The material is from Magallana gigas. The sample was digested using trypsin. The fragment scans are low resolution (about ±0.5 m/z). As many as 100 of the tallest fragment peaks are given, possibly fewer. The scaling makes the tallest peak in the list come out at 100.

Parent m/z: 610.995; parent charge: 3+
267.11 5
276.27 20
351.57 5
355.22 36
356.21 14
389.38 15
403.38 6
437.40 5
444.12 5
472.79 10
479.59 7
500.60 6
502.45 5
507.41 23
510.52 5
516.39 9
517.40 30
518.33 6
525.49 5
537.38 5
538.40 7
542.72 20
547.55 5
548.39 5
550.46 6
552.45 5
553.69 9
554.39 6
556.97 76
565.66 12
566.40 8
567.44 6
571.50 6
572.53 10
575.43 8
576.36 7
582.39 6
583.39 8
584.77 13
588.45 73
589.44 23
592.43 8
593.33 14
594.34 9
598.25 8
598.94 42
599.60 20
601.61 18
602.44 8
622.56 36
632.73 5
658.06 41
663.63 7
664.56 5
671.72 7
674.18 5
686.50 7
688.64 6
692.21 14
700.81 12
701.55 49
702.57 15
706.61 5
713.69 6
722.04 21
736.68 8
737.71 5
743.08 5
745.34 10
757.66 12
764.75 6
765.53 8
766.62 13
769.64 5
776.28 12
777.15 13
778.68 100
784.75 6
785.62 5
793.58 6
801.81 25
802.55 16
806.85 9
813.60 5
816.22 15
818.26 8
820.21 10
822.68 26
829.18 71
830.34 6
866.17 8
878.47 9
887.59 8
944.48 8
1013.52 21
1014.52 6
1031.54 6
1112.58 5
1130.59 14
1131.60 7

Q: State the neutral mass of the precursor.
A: A neutral mass of 1829.963 Da follows from (m/z − 1.00728) × 3.

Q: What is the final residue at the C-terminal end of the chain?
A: Arginine (R).

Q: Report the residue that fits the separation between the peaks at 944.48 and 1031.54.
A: Gap of 87.06 observed, consistent with residue mass 87.03 for serine (S).

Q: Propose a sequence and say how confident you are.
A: ISVMGGEQAASVLAQITR (prob. 0.99)

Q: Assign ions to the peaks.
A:
276.27 → y2
389.38 → y3
437.40 → b9^2
472.79 → b10^2
516.39 → b11^2
517.40 → y4
518.33 → y4 13C
556.97 → b12-H2O^2
588.45 → y5
589.44 → y5 13C
622.56 → b13^2
658.06 → b14^2
701.55 → y6
702.57 → y6 13C
722.04 → b15^2
757.66 → y15-H2O^2
766.62 → y15^2
778.68 → b16^2
802.55 → b8
816.22 → y16^2
820.21 → b17-H2O^2
829.18 → b17^2
887.59 → y8
944.48 → b10
1031.54 → b11
1130.59 → b12
1131.60 → b12 13C

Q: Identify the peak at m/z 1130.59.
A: That's b12 at m/z 1130.59, in other words the first 12 residues (ISVMGGEQAASV), charge 1+.